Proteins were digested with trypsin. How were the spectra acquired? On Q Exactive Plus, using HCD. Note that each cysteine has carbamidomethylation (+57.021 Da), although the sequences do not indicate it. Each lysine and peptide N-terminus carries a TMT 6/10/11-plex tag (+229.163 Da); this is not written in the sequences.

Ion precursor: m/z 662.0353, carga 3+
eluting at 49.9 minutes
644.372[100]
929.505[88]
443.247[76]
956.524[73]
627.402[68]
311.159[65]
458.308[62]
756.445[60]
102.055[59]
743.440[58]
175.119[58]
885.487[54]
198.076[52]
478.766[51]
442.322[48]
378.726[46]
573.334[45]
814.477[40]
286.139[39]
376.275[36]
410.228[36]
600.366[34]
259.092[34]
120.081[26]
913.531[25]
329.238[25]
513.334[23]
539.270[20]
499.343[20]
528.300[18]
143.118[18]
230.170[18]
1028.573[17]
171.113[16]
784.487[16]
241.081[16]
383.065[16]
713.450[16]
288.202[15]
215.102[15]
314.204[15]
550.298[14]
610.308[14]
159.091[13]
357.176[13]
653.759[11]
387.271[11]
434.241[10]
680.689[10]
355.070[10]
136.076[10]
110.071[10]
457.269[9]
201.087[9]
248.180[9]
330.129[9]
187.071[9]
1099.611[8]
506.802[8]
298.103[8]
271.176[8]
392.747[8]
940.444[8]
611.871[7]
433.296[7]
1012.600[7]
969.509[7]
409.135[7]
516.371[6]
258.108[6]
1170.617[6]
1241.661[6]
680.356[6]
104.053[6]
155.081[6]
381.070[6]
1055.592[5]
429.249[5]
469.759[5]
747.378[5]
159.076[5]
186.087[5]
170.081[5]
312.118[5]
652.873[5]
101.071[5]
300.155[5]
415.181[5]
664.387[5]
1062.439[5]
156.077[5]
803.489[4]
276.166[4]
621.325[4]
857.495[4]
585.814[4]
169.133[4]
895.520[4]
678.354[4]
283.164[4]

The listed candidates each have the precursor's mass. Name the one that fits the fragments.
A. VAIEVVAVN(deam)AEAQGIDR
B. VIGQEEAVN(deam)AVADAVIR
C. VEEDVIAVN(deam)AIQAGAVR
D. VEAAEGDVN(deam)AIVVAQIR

Pick B, VIGQEEAVN(deam)AVADAVIR.

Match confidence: firm
Fragment assignments: 175.119: y1 +R, 288.202: y2 +I, 387.271: y3 +V, 458.308: y4 +A, 573.334: y5 +D, 644.372: y6 +A, 743.440: y7 +V, 814.477: y8 +A, 929.505: y9 +N(deam), 1028.573: y10 +V, 1099.611: y11 +A, 329.238: b1 +V, 442.322: b2 +I, 499.343: b3 +G, 627.402: b4 +Q, 756.445: b5 +E, 885.487: b6 +E, 956.524: b7 +A, 1055.592: b8 +V, 1170.617: b9 +N(deam), 1241.661: b10 +A, 271.176: y2-NH3, 857.495: a6, 143.118: int IG-CO, 159.076: int N(deam)A-CO, 171.113: int IG, 186.087: int GQ, 187.071: int N(deam)A, 201.087: int EA, 215.102: int VN(deam), 241.081: int EE-H2O, 258.108: int QE, 259.092: int EE, 286.139: int AVN(deam), 300.155: int EAV, 312.118: int EEA-H2O, 330.129: int EEA, 357.176: int AVN(deam)A, 415.181: int EAVN(deam), 101.071: Q immonium, 102.055: E immonium, 230.170: cleaved tag